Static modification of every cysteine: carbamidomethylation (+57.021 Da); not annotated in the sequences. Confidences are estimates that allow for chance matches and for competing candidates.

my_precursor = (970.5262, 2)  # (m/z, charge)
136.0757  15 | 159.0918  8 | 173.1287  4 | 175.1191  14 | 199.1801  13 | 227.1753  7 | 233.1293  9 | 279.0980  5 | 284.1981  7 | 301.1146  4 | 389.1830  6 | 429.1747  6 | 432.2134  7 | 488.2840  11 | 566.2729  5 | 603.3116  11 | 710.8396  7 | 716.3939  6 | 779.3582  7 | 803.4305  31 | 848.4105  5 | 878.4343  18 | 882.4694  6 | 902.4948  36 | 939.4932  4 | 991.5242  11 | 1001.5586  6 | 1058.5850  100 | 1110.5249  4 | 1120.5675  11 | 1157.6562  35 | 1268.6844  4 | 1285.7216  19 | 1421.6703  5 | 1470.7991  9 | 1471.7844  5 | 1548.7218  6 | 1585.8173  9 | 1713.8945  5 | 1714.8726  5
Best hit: LIGADGQQVGVVSIDEAIR
Confidence: secure, 99%
PTMs: none; Chemical formula: C83H142N24O29; Theoretical neutral mass: 1939.0375 Da; Share of listed intensity explained: 71%; Bonds covered: 14 of 18; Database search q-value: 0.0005; Protein match: Translation initiation factor IF-3 (infC, Q9I0A0); Residues: 30-48; Protein's organism: Pseudomonas aeruginosa; Precursor neutral mass: 1939.038 Da; Residues the ladder does not order: G6-Q7, E16-I18
Annotated peaks: 175.1191 y_1, 199.1801 a_2, 227.1753 b_2, 284.1981 b_3, 301.1146 int(DGQ), 429.1747 int(DGQQ), 488.2840 y_4, 603.3116 y_5, 716.3939 y_6, 803.4305 y_7, 882.4694 b_9, 902.4948 y_8, 939.4932 b_10, 1001.5586 y_9, 1058.5850 y_10, 1157.6562 y_11, 1268.6844 y_12-17, 1285.7216 y_12, 1470.7991 y_14, 1585.8173 y_15, 1713.8945 y_17

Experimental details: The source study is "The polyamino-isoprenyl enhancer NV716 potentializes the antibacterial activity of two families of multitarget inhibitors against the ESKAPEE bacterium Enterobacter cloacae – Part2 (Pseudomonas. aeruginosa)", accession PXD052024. The sample comes from Pseudomonas aeruginosa BWHPSA046. Experimental condition: strain: PAO1; material: total cell lysate; extract: streptavidin enrichment of desthiobiotin-clicked proteins. The peptides result from digestion with trypsin. Instrument for these spectra: Q Exactive Plus. Note that fragments of known charge are reported as if singly charged.